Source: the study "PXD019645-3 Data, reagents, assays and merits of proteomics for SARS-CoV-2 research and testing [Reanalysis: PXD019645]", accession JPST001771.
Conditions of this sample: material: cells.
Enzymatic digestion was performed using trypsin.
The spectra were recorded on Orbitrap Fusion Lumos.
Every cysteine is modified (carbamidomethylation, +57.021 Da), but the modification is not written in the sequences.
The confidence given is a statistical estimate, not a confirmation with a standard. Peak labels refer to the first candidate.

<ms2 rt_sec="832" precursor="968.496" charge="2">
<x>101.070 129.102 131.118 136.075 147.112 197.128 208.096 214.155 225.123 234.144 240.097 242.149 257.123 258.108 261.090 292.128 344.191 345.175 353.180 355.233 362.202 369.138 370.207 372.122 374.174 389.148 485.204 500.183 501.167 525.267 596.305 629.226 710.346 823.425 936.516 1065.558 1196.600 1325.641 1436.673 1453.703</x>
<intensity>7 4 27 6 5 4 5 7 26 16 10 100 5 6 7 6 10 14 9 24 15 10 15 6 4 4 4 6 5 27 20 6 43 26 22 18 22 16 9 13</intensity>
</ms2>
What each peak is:
ion	m/z
immonium Q	101.070
y1-H2O	129.102
immonium Y	136.075
y1	147.112
a2	214.155
b2-NH3	225.123
y2	234.144
int(QE-H2O)	240.097
b2	242.149
int(QQ)	257.123
int(QE)	258.108
int(EM)	261.090
int(YQ)	292.128
y3-H2O	344.191
y3-NH3	345.175
b3	355.233
y3	362.202
int(QLQ)	370.207
int(MEL)	374.174
int(QEM)	389.148
y4	525.267
y5	596.305
y6	710.346
y7	823.425
y8	936.516
y9	1065.558
y10	1196.600
y11	1325.641
y12-NH3	1436.673
y12	1453.703
First choice: LQLQQEMELLNAYQSK
P(correct): 99%
Mods: none
Matched intensity: 86%
Cleavages seen: 14 of 15
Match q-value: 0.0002
Neutral mass: 1934.977 Da
Order not fixed by the main ion series: L1-Q2